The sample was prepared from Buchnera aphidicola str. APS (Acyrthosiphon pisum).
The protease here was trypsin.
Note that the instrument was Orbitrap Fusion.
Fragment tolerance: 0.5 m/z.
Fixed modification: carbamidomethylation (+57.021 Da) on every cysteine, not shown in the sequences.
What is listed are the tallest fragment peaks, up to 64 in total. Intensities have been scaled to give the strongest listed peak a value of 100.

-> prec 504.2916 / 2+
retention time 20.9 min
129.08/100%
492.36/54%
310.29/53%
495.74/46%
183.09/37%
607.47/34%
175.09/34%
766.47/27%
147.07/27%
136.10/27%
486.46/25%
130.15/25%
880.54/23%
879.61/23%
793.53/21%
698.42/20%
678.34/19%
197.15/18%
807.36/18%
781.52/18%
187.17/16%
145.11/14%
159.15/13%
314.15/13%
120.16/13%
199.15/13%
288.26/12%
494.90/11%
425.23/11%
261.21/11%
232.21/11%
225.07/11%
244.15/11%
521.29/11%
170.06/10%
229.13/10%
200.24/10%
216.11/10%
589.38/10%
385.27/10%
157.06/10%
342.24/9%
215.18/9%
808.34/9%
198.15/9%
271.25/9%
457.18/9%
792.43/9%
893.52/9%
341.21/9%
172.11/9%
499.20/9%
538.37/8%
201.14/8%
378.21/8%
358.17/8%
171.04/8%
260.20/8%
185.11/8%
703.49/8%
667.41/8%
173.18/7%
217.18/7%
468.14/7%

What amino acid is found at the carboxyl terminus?
That is lysine (K).

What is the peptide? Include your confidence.
KLVELDYK 99%

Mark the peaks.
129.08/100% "y1-H2O"
492.36/54% "?"
310.29/53% "y2"
495.74/46% "precursor-H2O^2"
183.09/37% "?"
607.47/34% "?"
175.09/34% "?"
766.47/27% "y6"
147.07/27% "y1"
136.10/27% "imm(Y)"
486.46/25% "?"
130.15/25% "?"
880.54/23% "?"
879.61/23% "y7"
793.53/21% "?"
698.42/20% "b6"
678.34/19% "?"
197.15/18% "?"
807.36/18% "?"
781.52/18% "?"
187.17/16% "?"
145.11/14% "?"
159.15/13% "?"
314.15/13% "?"
120.16/13% "?"
199.15/13% "?"
288.26/12% "?"
494.90/11% "?"
425.23/11% "y3"
261.21/11% "?"
232.21/11% "?"
225.07/11% "b2-NH3"
244.15/11% "?"
521.29/11% "y4-NH3"
170.06/10% "?"
229.13/10% "?"
200.24/10% "?"
216.11/10% "?"
589.38/10% "?"
385.27/10% "?"
157.06/10% "?"
342.24/9% "?"
215.18/9% "?"
808.34/9% "?"
198.15/9% "?"
271.25/9% "?"
457.18/9% "?"
792.43/9% "?"
893.52/9% "?"
341.21/9% "b3"
172.11/9% "?"
499.20/9% "?"
538.37/8% "y4"
201.14/8% "?"
378.21/8% "?"
358.17/8% "?"
171.04/8% "?"
260.20/8% "?"
185.11/8% "?"
703.49/8% "?"
667.41/8% "y5"
173.18/7% "?"
217.18/7% "?"
468.14/7% "?"

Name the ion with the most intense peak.
The identity of the m/z 129.08 peak is y1-H2O: the last residue (K), charge 1+ after loss of water.

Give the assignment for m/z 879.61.
m/z 879.61 is assigned as y7, that is, the last 7 residues (LVELDYK), charge 1+.

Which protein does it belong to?
Histidine biosynthesis bifunctional protein HisB (hisB, P57203), residues 42 to 49.